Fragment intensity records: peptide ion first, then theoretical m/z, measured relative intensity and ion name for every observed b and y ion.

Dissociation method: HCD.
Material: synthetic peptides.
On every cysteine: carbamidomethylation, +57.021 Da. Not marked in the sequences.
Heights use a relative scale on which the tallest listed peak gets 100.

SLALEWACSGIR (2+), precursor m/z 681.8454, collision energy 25
(175.119) 7 [y1]; (201.123) 38 [b2]; (272.160) 74 [b3]; (288.203) 3 [y2]; (345.224) 7 [y3]
(385.245) 19 [b4]; (425.205) 4 [y7²⁺]; (432.257) 11 [y4]; (489.727) 3 [y8²⁺]; (514.287) 17 [b5]
(546.269) 8 [y9²⁺]; (581.787) 10 [y10²⁺]; (592.287) 34 [y5]; (638.329) 1 [y11²⁺]; (663.324) 60 [y6]
(700.366) 7 [b6]; (771.404) 5 [b7]; (849.404) 100 [y7]; (931.434) 1 [b8]; (978.446) 78 [y8]
(1091.530) 30 [y9]; (1162.567) 28 [y10]

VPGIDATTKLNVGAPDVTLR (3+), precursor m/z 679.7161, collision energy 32
(175.119) 10 [y1]; (197.128) 12 [b2]; (254.150) 12 [b3]; (288.203) 2 [y2]; (350.703) 30 [y6²⁺]
(367.234) 6 [b4]; (386.222) 2 [y7²⁺]; (389.251) 2 [y3]; (482.261) 2 [b5]; (488.319) 23 [y4]
(498.790) 1 [b10²⁺]; (553.298) 2 [b6]; (555.811) 9 [b11²⁺]; (603.346) 8 [y5]; (605.346) 5 [b12²⁺]
(641.878) 5 [y12²⁺]; (654.346) 2 [b7]; (669.375) 2 [b14²⁺]; (692.401) 6 [y13²⁺]; (700.399) 76 [y6]
(742.925) 6 [y14²⁺]; (755.393) 1 [b8]; (771.436) 16 [y7]; (778.444) 13 [y15²⁺]; (828.457) 100 [y8]
(835.957) 26 [y16²⁺]; (883.488) 5 [b9]; (892.499) 9 [y17²⁺]; (921.010) 36 [y18²⁺]; (927.526) 22 [y9]
(969.536) 9 [y19²⁺]; (1041.569) 28 [y10]; (1110.615) 2 [b11]; (1154.653) 15 [y11]

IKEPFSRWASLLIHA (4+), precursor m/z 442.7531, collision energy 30
(227.114) 100 [y2]; (227.145) 7 [y4²⁺]; (242.186) 18 [b2]; (283.687) 2 [y5²⁺]; (327.203) 2 [y6²⁺]
(340.198) 42 [y3]; (371.229) 24 [b3]; (401.549) 2 [b10³⁺]; (429.745) 2 [b7²⁺]; (453.282) 46 [y4]
(466.594) 2 [y12³⁺]; (468.282) 3 [b4]; (522.785) 5 [b8²⁺]; (533.811) 1 [y9²⁺]; (552.307) 5 [y14³⁺]
(558.303) 11 [b9²⁺]; (566.366) 12 [y5]; (577.327) 18 [y10²⁺]; (601.819) 27 [b10²⁺]; (650.862) 3 [y11²⁺]
(653.398) 4 [y6]; (658.362) 7 [b11²⁺]; (699.388) 9 [y12²⁺]; (714.904) 1 [b12²⁺]; (763.909) 1 [y13²⁺]
(1202.632) 1 [b10]

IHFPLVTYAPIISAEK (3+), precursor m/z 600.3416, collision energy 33
(147.113) 6 [y1]; (251.150) 19 [b2]; (276.155) 4 [y2]; (347.193) 7 [y3]; (379.226) 50 [y7²⁺]
(398.219) 43 [b3]; (404.739) 5 [b7²⁺]; (414.745) 5 [y8²⁺]; (434.225) 26 [y4]; (495.271) 2 [b4]
(496.277) 1 [y9²⁺]; (547.309) 35 [y5]; (608.355) 22 [b5]; (660.393) 14 [y6]; (707.424) 18 [b6]
(757.445) 100 [y7]; (762.435) 1 [b14²⁺]; (808.472) 18 [b7]; (828.483) 19 [y8]; (971.535) 6 [b8]
(991.546) 9 [y9]; (1042.572) 4 [b9]; (1092.594) 6 [y10]

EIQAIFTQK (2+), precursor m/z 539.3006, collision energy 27
(147.113) 7 [y1]; (243.134) 17 [b2]; (275.171) 9 [y2]; (318.689) 3 [y5²⁺]; (371.193) 12 [b3]
(376.219) 31 [y3]; (418.237) 15 [y7²⁺]; (442.230) 10 [b4]; (474.779) 4 [y8²⁺]; (523.287) 100 [y4]
(555.314) 3 [b5]; (636.372) 56 [y5]; (707.409) 98 [y6]; (835.467) 73 [y7]

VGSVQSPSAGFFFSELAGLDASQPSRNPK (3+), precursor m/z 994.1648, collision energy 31
(147.113) 6 [y1]; (157.097) 18 [b2]; (244.129) 46 [b3]; (244.166) 15 [y2]; (343.198) 12 [b4]
(358.208) 9 [y3]; (457.246) 6 [y8²⁺]; (471.256) 8 [b5]; (492.765) 6 [y9²⁺]; (558.288) 11 [b6]
(635.331) 8 [y12²⁺]; (698.394) 55 [y6]; (727.392) 3 [y14²⁺]; (742.373) 5 [b8]; (791.913) 6 [y15²⁺]
(826.453) 12 [y7]; (835.429) 11 [y16²⁺]; (870.432) 5 [b10]; (908.963) 8 [y17²⁺]; (913.485) 14 [y8]
(982.497) 22 [y18²⁺]; (984.522) 46 [y9]; (1056.031) 12 [y19²⁺]; (1084.542) 29 [y20²⁺]; (1099.549) 22 [y10]
(1120.061) 12 [y21²⁺]; (1163.577) 17 [y22²⁺]; (1164.568) 14 [b12]; (1212.103) 100 [y23²⁺]; (1255.619) 46 [y24²⁺]
(1269.655) 38 [y12]; (1311.637) 37 [b13]; (1312.143) 15 [b26²⁺]; (1319.648) 14 [y25²⁺]; (1340.692) 29 [y13]
(1412.699) 5 [y27²⁺]; (1453.776) 14 [y14]; (1582.818) 12 [y15]; (1669.850) 14 [y16]; (1816.919) 9 [y17]
(1963.987) 6 [y18]

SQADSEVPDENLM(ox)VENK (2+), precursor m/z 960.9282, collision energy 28
(216.098) 16 [b2]; (261.156) 4 [y2]; (287.135) 7 [b3]; (390.198) 5 [y3]; (402.162) 10 [b4]
(489.194) 4 [b5]; (489.267) 4 [y4]; (602.779) 2 [y10²⁺]; (618.237) 15 [b6]; (636.302) 5 [y5]
(652.314) 1 [y11²⁺]; (717.305) 23 [b7]; (749.386) 2 [y6]; (863.429) 4 [y7]; (992.472) 4 [y8]
(1058.427) 2 [b10]; (1107.499) 2 [y9]; (1204.551) 100 [y10]; (1303.620) 12 [y11]; (1432.662) 3 [y12]
(1519.694) 3 [y13]; (1634.721) 2 [y14]; (1705.759) 2 [y15]